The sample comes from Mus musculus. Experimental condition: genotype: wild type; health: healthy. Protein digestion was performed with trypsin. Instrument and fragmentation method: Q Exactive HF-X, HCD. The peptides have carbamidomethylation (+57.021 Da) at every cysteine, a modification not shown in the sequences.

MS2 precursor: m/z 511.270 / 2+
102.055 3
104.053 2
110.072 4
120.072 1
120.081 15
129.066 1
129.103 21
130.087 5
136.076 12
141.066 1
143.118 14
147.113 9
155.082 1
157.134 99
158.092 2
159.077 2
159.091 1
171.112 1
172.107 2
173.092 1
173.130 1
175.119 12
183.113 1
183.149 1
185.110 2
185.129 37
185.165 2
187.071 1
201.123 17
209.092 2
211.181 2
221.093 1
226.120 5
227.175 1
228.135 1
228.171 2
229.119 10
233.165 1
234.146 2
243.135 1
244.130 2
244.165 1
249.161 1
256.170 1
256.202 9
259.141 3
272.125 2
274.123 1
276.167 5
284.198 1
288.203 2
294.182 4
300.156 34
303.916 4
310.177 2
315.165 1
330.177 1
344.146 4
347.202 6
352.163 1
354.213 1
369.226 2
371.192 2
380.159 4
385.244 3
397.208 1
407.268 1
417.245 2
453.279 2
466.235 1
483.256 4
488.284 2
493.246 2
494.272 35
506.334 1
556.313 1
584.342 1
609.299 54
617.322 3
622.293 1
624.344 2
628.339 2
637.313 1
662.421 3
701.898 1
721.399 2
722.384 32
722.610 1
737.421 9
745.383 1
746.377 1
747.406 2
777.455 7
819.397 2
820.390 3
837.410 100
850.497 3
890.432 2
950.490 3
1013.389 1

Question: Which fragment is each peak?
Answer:
175.119,y1+
276.167,y2+
347.202,y3+
494.272,y4+
609.299,y5+
722.384,y6+
837.410,y7+
950.490,y8+
185.129,b2+
300.156,b3+
746.377,b7+
158.092,y1-NH3+
259.141,y2-NH3+
330.177,y3-NH3+
819.397,y7-H2O+
820.390,y7-NH3+
157.134,a2+
155.082,internal AT-H2O
173.092,internal AT
201.123,internal LD-CO
229.119,internal LD
344.146,internal DID
120.081,immonium F

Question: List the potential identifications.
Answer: ALDIDFATR (0.99)

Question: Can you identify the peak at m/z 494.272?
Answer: m/z 494.272 is assigned as y4+, that is, the last 4 residues (FATR), charge 1+.